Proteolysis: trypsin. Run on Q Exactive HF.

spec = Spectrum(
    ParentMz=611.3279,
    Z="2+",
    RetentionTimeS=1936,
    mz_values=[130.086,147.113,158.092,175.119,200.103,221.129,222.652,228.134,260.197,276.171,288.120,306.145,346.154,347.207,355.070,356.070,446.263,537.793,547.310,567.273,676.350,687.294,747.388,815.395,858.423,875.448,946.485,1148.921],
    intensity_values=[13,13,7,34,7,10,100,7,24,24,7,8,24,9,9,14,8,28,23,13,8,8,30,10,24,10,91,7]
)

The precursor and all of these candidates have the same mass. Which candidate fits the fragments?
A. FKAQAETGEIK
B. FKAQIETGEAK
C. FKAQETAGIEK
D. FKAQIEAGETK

The answer is A, FKAQAETGEIK. Per candidate, the matched b and y ions number 11 for A, 7 for B, 8 for C and 7 for D.

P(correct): 99%
Peak assignments:
| m/z | ion |
|---|---|
| 130.086 | y1-NH3 |
| 147.113 | y1 |
| 200.103 | AQ internal |
| 260.197 | y2 |
| 276.171 | b2 |
| 288.120 | ETG internal |
| 347.207 | b3 |
| 446.263 | y4 |
| 537.793 | y10²⁺ |
| 547.310 | y5 |
| 676.350 | y6 |
| 747.388 | y7 |
| 858.423 | y8-NH3 |
| 875.448 | y8 |
| 946.485 | y9 |